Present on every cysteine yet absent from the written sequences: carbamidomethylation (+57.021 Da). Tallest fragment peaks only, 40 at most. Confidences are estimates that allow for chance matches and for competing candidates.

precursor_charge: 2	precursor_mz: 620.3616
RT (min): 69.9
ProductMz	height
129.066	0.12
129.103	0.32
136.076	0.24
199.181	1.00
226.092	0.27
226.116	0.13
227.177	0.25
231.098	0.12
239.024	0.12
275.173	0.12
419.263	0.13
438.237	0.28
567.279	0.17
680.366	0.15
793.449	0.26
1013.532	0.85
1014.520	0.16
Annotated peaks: a2 = 199.181; y8 = 1013.532; y1-H2O = 129.103; y3 = 438.237; y6 = 793.449; b2 = 227.177; imm Y = 136.076; y4 = 567.279; y5 = 680.366; y2 = 275.173
Best hit: IIGYLIEYQK (prob. 0.90)
Modified residues: none
Molecular formula: C60H94N12O16
Calculated monoisotopic mass: 1238.6911 Da
Precursor error: +14.2 ppm
Explained intensity: 77%
Bond coverage: 6 of 9
Protein: Titin (TTN, A0ABM5EUM0)
Protein positions: 19219-19228
Precursor neutral mass: 1238.709 Da

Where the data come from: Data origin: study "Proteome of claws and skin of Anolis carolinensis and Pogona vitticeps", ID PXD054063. Organisms in this study: Anolis carolinensis and Pogona vitticeps. Tissue lysed in urea/thiourea/CHAPSO/DTT at 70 °C, homogenized, reduced, alkylated, SP3 bead cleanup, trypsin/LysC digestion, SPE; nano-LC Ultimate 3000 with Orbitrap Exploris 480 and FAIMS. Conditions of this sample: material: back skin. For digestion, trypsin was used. Note that the data were acquired on Orbitrap Exploris 480 with HCD fragmentation.